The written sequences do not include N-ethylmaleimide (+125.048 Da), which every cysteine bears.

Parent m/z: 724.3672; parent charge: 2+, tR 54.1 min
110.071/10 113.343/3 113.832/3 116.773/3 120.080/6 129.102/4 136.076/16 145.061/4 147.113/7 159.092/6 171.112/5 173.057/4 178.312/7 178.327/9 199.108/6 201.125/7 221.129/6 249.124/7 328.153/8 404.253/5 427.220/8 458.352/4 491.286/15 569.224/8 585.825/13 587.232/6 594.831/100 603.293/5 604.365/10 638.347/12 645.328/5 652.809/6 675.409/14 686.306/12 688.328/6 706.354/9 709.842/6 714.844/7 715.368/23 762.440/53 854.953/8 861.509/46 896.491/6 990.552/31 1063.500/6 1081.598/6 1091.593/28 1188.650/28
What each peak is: 147.113 -> y1 | 404.253 -> y4 | 491.286 -> y5 | 604.365 -> y6 | 675.409 -> y7 | 762.440 -> y8 | 861.509 -> y9 | 990.552 -> y10 | 1091.593 -> y11 | 1188.650 -> y12 | 594.831 -> y12++ | 638.347 -> y13++ | 173.057 -> b2 | 587.232 -> b6 | 686.306 -> b7 | 129.102 -> y1-H2O | 585.825 -> y12-H2O++ | 569.224 -> b6-H2O | 145.061 -> a2 | 715.368 -> precursor-H2O++ | 171.112 -> int. AV | 199.108 -> int. PT | 201.125 -> int. IS | 328.153 -> int. PTE | 427.220 -> int. PTEV
Possible peptides:
* DGSPTEVSAISSAVK (0.99)
Elemental formula: C60H102N16O25
Theoretical neutral mass: 1446.7202 Da
Precursor error: -0.2 ppm
Share of listed intensity explained: 75%
Cleavages seen: 11 of 14
Neutral mass: 1446.720 Da
Order not fixed by the main ion series: D1-G2, S12-V14

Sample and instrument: Organisms in this study: Yarrowia lipolytica and Rhodotorula toruloides. Sample details: strain: IFO0880; material: cells; method: label-free data-dependent acquisition, Orbitrap Fusion Lumos. Protein cleavage by trypsin. MS/MS fragmentation: HCD.